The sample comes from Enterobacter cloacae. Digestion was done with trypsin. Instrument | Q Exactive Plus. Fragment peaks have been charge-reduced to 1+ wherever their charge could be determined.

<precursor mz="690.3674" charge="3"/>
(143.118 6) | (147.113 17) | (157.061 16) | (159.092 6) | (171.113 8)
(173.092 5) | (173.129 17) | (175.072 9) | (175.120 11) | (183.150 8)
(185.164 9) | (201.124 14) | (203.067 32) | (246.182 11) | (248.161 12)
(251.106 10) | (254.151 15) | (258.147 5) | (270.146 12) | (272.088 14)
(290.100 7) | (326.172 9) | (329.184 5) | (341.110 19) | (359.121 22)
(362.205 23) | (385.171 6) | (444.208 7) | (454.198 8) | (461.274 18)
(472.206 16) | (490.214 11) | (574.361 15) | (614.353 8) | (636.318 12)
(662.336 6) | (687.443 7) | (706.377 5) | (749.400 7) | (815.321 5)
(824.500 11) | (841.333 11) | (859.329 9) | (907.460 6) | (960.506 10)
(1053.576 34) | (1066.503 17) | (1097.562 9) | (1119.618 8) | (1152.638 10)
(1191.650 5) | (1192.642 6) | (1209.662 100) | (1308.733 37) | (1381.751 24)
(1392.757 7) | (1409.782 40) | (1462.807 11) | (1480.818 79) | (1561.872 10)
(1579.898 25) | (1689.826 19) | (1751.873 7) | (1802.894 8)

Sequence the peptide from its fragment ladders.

The precursor, m/z 690.3674 with charge state 3+, has neutral mass 2068.080 Da.

y series, reading in from the C-terminus, initial value water plus a proton (19.018):
y1 147.113: +128.095 = K
y2 248.161: +101.048 = T
y3 362.205: +114.044 = N
y4 461.274: +99.069 = V
y5 574.361: +113.087 = L/I
y6 687.443: +113.082 = L/I
y7 824.500: +137.057 = H
y9 1053.576: +229.076 = maybe D + N; order not shown
y10 1152.638: +99.062 = V
y11 1209.662: +57.024 = G
y12 1308.733: +99.071 = V
y13 1409.782: +101.049 = T
y14 1480.818: +71.036 = A
y15 1579.898: +99.080 = V
MH+ - last y ion: 489.19 = a gap that this step does not resolve

With a proton (1.007) as the starting point, the b ladder from the N-terminus reads:
b2 203.067: +202.060 = maybe A + M, or D + S; order not shown
b3 290.100: +87.033 = S
b5 490.214: +200.114 = maybe L/I + S, or T + V; order not shown

So far the sequence reads (202.060 Da)S(200.114 Da)VATVGV(229.076 Da)HLLVNTK, with masses in place of the unread parts. Each L may be isoleucine.

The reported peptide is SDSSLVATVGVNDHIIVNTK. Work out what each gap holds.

SD accounts for the 202.060 gap (calc. 202.059).
SL accounts for the 200.114 gap (calc. 200.116).
ND accounts for the 229.076 gap (calc. 229.070).
The whole peptide comes to 2068.080 Da, against 2068.080 measured.

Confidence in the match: almost certain, 99%
Fragment matches: internal VA-CO at 143.118 | y1 at 147.113 | internal VA at 171.113 | y3-NH3(2+) at 173.092 | internal SL-CO at 173.129 | a2 at 175.072 | internal SL at 201.124 | b2 at 203.067 | y2 at 248.161 | internal TVG at 258.147 | b3-H2O at 272.088 | b3 at 290.100 | internal ATVG at 329.184 | b4-H2O at 359.121 | y3 at 362.205 | y4 at 461.274 | b5-H2O at 472.206 | b5 at 490.214 | y5 at 574.361 | y6 at 687.443 | y7 at 824.500 | y9 at 1053.576 | y10 at 1152.638 | y11-H2O at 1191.650 | y11-NH3 at 1192.642 | y11 at 1209.662 | y12 at 1308.733 | y13-NH3 at 1392.757 | y13 at 1409.782 | y14-H2O at 1462.807 | y14 at 1480.818 | y15-H2O at 1561.872 | y15 at 1579.898